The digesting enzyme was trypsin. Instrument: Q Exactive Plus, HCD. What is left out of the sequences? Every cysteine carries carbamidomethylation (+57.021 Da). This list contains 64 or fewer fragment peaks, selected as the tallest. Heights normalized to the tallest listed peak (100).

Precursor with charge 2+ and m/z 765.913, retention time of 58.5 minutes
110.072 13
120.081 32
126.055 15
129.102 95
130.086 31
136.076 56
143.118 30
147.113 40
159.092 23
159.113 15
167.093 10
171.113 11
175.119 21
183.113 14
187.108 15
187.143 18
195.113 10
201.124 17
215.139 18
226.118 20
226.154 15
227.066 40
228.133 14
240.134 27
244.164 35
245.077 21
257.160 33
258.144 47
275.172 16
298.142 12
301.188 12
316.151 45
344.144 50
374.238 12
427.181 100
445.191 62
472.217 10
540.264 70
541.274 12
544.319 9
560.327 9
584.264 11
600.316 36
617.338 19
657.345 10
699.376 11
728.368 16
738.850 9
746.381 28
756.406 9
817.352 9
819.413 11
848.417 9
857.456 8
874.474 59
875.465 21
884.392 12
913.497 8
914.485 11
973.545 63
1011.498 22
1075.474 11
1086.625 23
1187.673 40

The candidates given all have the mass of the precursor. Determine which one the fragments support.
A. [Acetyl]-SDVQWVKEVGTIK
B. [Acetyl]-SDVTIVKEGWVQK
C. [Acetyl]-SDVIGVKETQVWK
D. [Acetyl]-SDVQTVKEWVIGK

Choose B, [Acetyl]-SDVTIVKEGWVQK.

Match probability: 99%
Fragment ions:
147.113: y1
275.172: y2
374.238: y3
617.338: y5
746.381: y6
874.474: y7
973.545: y8
1086.625: y9
1187.673: y10
245.077: b2
344.144: b3
445.191: b4
657.345: b6
914.485: b8
129.102: y1-H2O
130.086: y1-NH3
257.160: y2-H2O
258.144: y2-NH3
600.316: y5-NH3
728.368: y6-H2O
857.456: y7-NH3
227.066: b2-H2O
427.181: b4-H2O
540.264: b5-H2O
316.151: a3
183.113: int VT-H2O
187.143: int TI-CO
201.124: int VT
215.139: int TI
228.133: int VQ
472.217: int EGWV
159.092: Imm-W